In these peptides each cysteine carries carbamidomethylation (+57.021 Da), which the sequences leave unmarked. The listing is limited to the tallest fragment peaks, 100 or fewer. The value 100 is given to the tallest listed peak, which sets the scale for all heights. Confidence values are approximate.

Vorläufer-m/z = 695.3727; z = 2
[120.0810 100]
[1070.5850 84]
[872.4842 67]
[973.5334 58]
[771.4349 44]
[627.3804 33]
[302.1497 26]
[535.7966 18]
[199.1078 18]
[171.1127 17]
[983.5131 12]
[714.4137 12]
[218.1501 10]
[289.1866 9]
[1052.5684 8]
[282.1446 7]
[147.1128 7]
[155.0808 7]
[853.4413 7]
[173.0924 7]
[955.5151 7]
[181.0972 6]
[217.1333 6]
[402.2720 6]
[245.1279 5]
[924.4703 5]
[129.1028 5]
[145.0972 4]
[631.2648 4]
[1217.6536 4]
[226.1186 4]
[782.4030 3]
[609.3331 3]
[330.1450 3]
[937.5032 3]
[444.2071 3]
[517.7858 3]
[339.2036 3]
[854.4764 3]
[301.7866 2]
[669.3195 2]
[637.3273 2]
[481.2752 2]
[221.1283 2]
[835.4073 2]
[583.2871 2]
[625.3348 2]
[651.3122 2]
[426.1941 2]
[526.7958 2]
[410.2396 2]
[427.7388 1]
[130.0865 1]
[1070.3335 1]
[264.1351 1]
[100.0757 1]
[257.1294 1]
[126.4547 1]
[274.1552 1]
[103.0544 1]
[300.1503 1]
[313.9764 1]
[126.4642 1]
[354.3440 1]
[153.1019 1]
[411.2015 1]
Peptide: ATFPTTGSPQLAAK
Match probability: 0.99
Mods: none | Mass error: +0.6 ppm | Share of listed intensity explained: 88% | Cleavages seen: 11 of 13 | Protein match: Extradiol ring-cleavage dioxygenase class III enzyme subunit B domain-containing protein (SMACR_05472, A0A8S8ZG31) | Protein positions: 206-219 | Order not fixed by the main ion series: A1-T2, P9-Q10
Interpreted peaks: 147.1128 y1 | 218.1501 y2 | 289.1866 y3 | 402.2720 y4 | 627.3804 y6 | 714.4137 y7 | 771.4349 y8 | 872.4842 y9 | 973.5334 y10 | 1070.5850 y11 | 535.7966 y11(2+) | 1217.6536 y12 | 609.3331 y12(2+) | 173.0924 b2 | 129.1028 y1-18 | 130.0865 y1-17 | 854.4764 y9-18 | 427.7388 y9-18(2+) | 955.5151 y10-18 | 1052.5684 y11-18 | 526.7958 y11-18(2+) | 155.0808 b2-18 | 302.1497 b3-18 | 145.0972 a2 | 171.1127 PT-28 internal | 181.0972 PT-18 internal | 199.1078 PT internal | 217.1333 FP-28 internal | 226.1186 PQ internal | 245.1279 FP internal | 339.2036 PQL internal | 410.2396 PQLA internal | 444.2071 PTTGS internal | 481.2752 PQLAA internal | 120.0810 F immonium

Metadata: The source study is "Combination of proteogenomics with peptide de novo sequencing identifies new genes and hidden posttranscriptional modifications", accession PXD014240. Sample origin: Sordaria macrospora. Digestion: trypsin.